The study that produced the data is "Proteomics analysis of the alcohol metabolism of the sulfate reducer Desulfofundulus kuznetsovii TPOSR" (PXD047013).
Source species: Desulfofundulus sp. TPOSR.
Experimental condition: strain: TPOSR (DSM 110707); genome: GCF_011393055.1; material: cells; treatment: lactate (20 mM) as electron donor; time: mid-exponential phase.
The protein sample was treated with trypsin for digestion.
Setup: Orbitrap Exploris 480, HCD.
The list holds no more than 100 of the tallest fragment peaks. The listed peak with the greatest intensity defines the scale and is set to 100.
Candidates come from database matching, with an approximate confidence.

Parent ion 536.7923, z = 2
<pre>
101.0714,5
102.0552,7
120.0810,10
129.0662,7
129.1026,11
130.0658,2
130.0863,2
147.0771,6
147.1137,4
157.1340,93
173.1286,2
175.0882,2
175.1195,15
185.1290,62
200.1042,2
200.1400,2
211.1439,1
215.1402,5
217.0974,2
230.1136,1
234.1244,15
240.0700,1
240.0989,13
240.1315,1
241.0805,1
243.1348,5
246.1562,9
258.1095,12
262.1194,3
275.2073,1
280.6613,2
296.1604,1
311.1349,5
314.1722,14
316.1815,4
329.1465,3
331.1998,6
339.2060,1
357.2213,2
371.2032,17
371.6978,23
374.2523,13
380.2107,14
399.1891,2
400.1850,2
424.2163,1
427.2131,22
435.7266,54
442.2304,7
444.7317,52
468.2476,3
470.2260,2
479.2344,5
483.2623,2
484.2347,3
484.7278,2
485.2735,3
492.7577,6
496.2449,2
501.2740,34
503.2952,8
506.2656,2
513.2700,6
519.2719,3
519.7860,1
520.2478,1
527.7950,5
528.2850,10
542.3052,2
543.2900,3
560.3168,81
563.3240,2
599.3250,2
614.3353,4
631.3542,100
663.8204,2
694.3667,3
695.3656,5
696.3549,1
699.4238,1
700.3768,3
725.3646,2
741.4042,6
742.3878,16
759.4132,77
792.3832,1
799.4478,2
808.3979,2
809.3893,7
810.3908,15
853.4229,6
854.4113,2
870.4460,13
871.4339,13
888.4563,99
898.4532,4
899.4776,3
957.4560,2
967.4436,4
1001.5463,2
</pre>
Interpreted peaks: y1 +R (175.1195), y2 +A (246.1562), y3 +K (374.2523), y4 +E (503.2952), y5 +G (560.3168), y5²⁺ (280.6613), y6 +A (631.3542), y6²⁺ (316.1815), y7 +Q (759.4132), y7²⁺ (380.2107), y8 +E (888.4563), y8²⁺ (444.7317), y9 +L (1001.5463), y9²⁺ (501.2740), b2 +AL (185.1290), b3 +E (314.1722), b4 +Q (442.2304), b5 +A (513.2700), y3-NH3 (357.2213), y5-H2O (542.3052), y5-NH3 (543.2900), y7-H2O (741.4042), y7-NH3 (742.3878), y7-H2O²⁺ (371.2032), y7-NH3²⁺ (371.6978), y8-H2O (870.4460), y8-NH3 (871.4339), y8-H2O²⁺ (435.7266), y9-NH3²⁺ (492.7577), b3-H2O (296.1604), b4-H2O (424.2163), b5-NH3 (496.2449), a2 (157.1340), a5 (485.2735), prec-NH3²⁺ (528.2850), int. AG (129.0662), int. QA (200.1042), int. KA (200.1400), int. LE-CO (215.1402), int. EQ-CO (230.1136), int. EQ-H2O (240.0989), int. LE (243.1348), int. EQ (258.1095), int. EQA-H2O (311.1349), int. EQA (329.1465), imm. Q (101.0714), imm. E (102.0552)
Putative IDs:
1. ALEQAGEKAR	0.99
Precursor error: +2.6 ppm | Matched intensity: 82% | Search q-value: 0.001 | Neutral mass: 1071.570 Da